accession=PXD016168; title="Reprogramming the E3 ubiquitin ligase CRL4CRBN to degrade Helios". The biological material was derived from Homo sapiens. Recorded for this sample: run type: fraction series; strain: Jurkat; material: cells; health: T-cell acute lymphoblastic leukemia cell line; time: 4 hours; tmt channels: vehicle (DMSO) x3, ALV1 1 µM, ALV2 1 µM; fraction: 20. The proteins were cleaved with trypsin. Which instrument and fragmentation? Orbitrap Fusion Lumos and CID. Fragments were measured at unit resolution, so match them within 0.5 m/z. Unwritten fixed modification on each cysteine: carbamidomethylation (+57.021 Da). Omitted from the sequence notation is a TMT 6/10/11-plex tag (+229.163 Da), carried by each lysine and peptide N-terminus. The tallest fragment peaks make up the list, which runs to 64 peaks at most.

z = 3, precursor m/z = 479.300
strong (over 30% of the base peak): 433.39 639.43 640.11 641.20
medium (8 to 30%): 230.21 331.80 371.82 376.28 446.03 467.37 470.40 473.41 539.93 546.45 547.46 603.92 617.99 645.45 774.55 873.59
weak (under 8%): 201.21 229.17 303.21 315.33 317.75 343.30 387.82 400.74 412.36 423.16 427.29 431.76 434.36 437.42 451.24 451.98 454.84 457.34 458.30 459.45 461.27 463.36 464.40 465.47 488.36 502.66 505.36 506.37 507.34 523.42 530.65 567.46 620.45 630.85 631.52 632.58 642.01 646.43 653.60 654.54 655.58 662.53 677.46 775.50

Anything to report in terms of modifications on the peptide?
No, there is none to report.

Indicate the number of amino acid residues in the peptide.
Length: 8 residues.

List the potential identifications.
{"IYRPMIGK": "99%"}

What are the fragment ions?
{"y1": 376.28, "y2": 433.39, "y3": 546.45, "y4": 677.46, "y5": 774.55, "y5^2+": 387.82, "b1": 343.30, "b2": 506.37, "b3": 662.53, "b3^2+": 331.80, "b5^2+": 446.03, "b2-18": 488.36, "b3-17": 645.45, "b5-17": 873.59, "a1": 315.33, "precursor-18^3+": 473.41, "y2 isotope": 434.36, "b2 isotope": 507.34, "b3-17 isotope": 646.43, "y5 isotope": 775.50}

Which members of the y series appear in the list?
y1, y2, y3, y4 and y5.

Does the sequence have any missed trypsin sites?
None were missed.